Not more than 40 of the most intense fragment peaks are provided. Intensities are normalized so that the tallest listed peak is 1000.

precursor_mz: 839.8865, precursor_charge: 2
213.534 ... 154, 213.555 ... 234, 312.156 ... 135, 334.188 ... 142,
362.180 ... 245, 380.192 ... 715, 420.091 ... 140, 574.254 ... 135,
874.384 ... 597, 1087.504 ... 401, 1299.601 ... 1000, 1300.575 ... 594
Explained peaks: 1299.601 is y(12), 380.192 is b(3), 874.384 is y(8), 1087.504 is y(10), 362.180 is b(3)-H2O, 312.156 is int PDV, 574.254 is b(5)-H2O
Rank 1: ELHPDVNPGEEASER
P(correct): 0.60
Other possibilities: other (0.40)
Precursor neutral mass: 1677.758 Da

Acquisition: The sample is from Microbacterium sp. LEw-1055. Shotgun proteomics of the bacterium Microbacterium lemovicicum Viu22 exposed to 10 µM uranyl nitrate versus an untreated control, sampled at 30 min, 4 h and 24 h. Proteins were identified against a database derived from the strain's complete genome. The sample: strain: Viu22. The peptides result from digestion with trypsin. The spectra were recorded on Q Exactive HF.